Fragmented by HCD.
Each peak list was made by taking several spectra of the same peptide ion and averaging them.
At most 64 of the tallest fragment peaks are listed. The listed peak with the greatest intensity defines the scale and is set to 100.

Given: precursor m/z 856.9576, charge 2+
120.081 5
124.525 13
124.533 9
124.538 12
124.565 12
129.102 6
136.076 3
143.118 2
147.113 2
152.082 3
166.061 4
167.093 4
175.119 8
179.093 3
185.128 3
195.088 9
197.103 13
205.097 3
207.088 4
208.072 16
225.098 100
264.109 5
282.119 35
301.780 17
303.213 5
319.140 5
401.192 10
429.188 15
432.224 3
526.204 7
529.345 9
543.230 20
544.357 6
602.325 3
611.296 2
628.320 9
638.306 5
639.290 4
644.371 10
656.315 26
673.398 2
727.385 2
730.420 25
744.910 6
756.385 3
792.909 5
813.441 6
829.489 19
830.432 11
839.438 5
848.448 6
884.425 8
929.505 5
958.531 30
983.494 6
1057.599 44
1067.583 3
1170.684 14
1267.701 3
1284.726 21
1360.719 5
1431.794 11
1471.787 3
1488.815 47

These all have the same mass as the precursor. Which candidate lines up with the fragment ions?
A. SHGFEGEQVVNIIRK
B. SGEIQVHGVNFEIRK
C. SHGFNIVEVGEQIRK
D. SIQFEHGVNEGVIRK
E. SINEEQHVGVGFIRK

Option C: SHGFNIVEVGEQIRK. b and y ions matched: 10 for A, 3 for B, 21 for C, 3 for D and 3 for E.

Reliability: 0.99
Peak identities:
y1	147.113
y2	303.213
y4	544.357
y5	673.398
y6	730.420
y7	829.489
y8	958.531
y9	1057.599
y10	1170.684
y11	1284.726
y12	1431.794
y13	1488.815
y13++	744.910
y14++	813.441
b2	225.098
b3	282.119
b4	429.188
b5	543.230
b6	656.315
b8	884.425
b9	983.494
y1-H2O	129.102
y11-NH3	1267.701
y13-NH3	1471.787
b2-H2O	207.088
b3-H2O	264.109
b5-NH3	526.204
b6-H2O	638.306
b6-NH3	639.290
a2	197.103
a4	401.192
a6	628.320
precursor-NH3++	848.448
int HG-CO	167.093
int HG	195.088
int GF	205.097
int GFN	319.140
int GFNI	432.224
imm F	120.081